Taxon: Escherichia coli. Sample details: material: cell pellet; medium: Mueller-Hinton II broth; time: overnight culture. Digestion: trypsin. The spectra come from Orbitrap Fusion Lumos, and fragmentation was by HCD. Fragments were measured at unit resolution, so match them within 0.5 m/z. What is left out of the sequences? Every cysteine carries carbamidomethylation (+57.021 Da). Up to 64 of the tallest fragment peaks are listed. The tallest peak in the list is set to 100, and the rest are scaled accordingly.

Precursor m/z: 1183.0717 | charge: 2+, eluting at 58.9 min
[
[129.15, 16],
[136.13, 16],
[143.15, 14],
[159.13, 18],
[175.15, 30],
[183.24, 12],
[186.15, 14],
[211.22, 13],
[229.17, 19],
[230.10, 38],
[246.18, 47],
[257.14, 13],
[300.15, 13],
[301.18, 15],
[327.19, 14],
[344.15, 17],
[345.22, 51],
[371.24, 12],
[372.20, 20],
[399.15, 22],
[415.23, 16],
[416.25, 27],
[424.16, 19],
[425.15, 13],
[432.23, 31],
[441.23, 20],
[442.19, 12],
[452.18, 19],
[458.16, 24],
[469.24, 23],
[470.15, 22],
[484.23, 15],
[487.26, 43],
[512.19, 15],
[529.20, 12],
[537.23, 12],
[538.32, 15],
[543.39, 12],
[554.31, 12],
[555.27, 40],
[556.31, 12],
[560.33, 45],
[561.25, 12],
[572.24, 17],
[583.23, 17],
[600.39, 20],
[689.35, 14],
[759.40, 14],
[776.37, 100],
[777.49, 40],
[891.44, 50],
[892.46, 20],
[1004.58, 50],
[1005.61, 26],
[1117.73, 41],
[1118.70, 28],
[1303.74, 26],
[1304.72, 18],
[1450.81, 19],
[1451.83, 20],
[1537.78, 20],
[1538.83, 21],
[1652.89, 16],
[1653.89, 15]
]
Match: AANDDLLN(+0.98)SFWLLDSEKGEAR
Match confidence: 90%
Lower-ranked matches: none in contention
Mods: deamidation on N8
Theoretical neutral mass: 2364.1234 Da
Mass error: +2.3 ppm
Bond coverage: 18 of 20
Protein: Autonomous glycyl radical cofactor (grcA, P68067)
Location: 10-30
Protein's organism: Escherichia coli
Precursor neutral mass: 2364.129 Da
Fragment annotation: 143.15 b2+, 159.13 immonium W, 175.15 y1+, 229.17 a3+ or y2-NH3+, 246.18 y2+, 257.14 b3+, 344.15 a4+, 372.20 b4+, 415.23 y4-NH3+, 432.23 y4+, 469.24 b5-H2O+, 487.26 b5+, 543.39 y5-NH3+, 560.33 y5+, 561.25 y5+ M+1, 572.24 a6+, 583.23 b6-NH3+, 600.39 b6+, 689.35 y6+, 759.40 y7-NH3+, 776.37 y7+, 777.49 y7+ M+1, 891.44 y8+, 892.46 y8+ M+1, 1004.58 y9+, 1005.61 y9+ M+1, 1117.73 y10+, 1118.70 y10+ M+1, 1303.74 y11+, 1304.72 y11+ M+1, 1450.81 y12+, 1451.83 y12+ M+1, 1537.78 y13+, 1538.83 y13+ M+1, 1652.89 y14+, 1653.89 y14+ M+1